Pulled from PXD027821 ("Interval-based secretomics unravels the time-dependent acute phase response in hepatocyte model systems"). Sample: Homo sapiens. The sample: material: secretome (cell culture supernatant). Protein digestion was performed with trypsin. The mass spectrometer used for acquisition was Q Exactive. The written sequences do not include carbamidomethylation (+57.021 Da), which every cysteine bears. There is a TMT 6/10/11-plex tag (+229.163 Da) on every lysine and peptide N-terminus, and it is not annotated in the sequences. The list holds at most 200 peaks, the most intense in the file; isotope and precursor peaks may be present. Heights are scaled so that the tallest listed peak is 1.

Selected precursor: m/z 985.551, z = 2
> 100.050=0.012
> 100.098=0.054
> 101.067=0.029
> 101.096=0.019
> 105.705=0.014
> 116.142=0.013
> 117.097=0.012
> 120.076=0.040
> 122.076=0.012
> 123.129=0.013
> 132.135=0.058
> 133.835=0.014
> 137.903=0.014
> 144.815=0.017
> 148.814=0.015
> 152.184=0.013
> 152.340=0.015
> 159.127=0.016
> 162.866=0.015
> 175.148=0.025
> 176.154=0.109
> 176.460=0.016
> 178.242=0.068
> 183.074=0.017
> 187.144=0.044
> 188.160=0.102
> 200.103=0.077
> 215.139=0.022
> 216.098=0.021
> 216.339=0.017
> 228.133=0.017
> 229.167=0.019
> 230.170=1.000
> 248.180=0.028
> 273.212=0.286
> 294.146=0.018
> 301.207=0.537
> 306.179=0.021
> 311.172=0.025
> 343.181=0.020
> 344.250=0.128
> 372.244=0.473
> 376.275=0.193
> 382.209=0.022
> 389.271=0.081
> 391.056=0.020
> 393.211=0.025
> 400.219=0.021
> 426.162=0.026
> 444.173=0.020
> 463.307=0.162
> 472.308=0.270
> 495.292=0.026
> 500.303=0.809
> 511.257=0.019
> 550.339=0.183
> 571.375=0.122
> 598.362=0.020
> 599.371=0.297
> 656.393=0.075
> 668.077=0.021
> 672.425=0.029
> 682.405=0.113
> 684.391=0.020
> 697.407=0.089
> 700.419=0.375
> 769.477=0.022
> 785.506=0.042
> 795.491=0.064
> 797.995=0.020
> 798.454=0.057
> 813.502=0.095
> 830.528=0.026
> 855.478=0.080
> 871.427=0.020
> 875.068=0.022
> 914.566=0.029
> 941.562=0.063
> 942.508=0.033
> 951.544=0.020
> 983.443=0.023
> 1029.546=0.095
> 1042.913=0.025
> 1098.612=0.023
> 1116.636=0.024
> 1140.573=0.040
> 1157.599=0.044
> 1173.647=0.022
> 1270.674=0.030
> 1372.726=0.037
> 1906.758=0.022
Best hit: AAQVTIQSSGTFSSK
Confidence in the match: 99%
Other possibilities: -
Formula: C80[13C]8H146N20[15N]2O28 | Intensity explained: 79% | Bond coverage: 14 of 14 | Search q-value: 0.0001 | Protein match: Alpha-2-macroglobulin (A2M, P01023) | Observed mass: 1969.087 Da | Order not shown by the fragments: none
Explained peaks:
mz,ion
187.144,internal-TI-CO
200.103,internal-AQ
215.139,internal-TI
216.098,internal-QS
228.133,internal-QV
230.170,tag ion
273.212,a(1)
301.207,b(1)
344.250,a(2)
372.244,b(2)
376.275,y(1)
400.219,internal-AQVT
463.307,y(2)
472.308,a(3)
500.303,b(3)
550.339,y(3)
571.375,a(4)
599.371,b(4)
672.425,a(5)
682.405,b(5)-H2O
697.407,y(4)
700.419,b(5)
785.506,a(6)
795.491,b(6)-H2O
798.454,y(5)
813.502,b(6)
855.478,y(6)
941.562,b(7)
942.508,y(7)
1029.546,y(8)
1140.573,y(9)-NH3
1157.599,y(9)
1270.674,y(10)